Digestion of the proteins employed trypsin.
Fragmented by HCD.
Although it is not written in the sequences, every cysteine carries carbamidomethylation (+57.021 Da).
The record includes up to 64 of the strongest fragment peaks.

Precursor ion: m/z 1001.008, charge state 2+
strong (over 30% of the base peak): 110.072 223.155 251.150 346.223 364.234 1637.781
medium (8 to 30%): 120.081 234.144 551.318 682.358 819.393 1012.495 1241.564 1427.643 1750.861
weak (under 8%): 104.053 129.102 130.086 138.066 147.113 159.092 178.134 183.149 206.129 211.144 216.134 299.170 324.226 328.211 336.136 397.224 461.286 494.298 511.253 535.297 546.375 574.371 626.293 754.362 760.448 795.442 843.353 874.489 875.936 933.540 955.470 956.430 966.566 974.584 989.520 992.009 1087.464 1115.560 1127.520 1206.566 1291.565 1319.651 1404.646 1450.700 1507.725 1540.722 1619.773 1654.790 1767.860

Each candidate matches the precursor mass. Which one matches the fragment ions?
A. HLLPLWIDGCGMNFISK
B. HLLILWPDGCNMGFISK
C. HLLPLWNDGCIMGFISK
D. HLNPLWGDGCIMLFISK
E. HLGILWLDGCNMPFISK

HLLPLWNDGCIMGFISK (C). Matched b and y ions by option: 20 for A, 18 for B, 30 for C, 10 for D and 10 for E.

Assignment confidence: 0.99
Labelled peaks: b3-H2O 346.223, b2 251.150, y14 1637.781, b3 364.234, a2 223.155, H immonium 110.072, y2 234.144, y9 1012.495, y15 1750.861, F immonium 120.081, y11 1241.564, y6 682.358, y5 551.318, y14(2+) 819.393, y12 1427.643, y15(2+) 875.936, y1-H2O 129.102, y1 147.113, y10 1127.520, b10 1206.566, b5 574.371, b11 1319.651, int(PLWND) 626.293, b14 1654.790, int(LP) 211.144, b6 760.448, b8 989.520, int(LP-CO) 183.149, b13 1507.725, y2-H2O 216.134, y4 494.298, y7 795.442, y13 1540.722, y1-NH3 130.086, precursor-H2O(2+) 992.009, b13(2+) 754.362, W immonium 159.092, b12 1450.700, int(PLW) 397.224, b7 874.489, b15 1767.860, y14-H2O 1619.773, int(MGF) 336.136, y8 955.470, int(LLP) 324.226, b4 461.286, M immonium 104.053, a5 546.375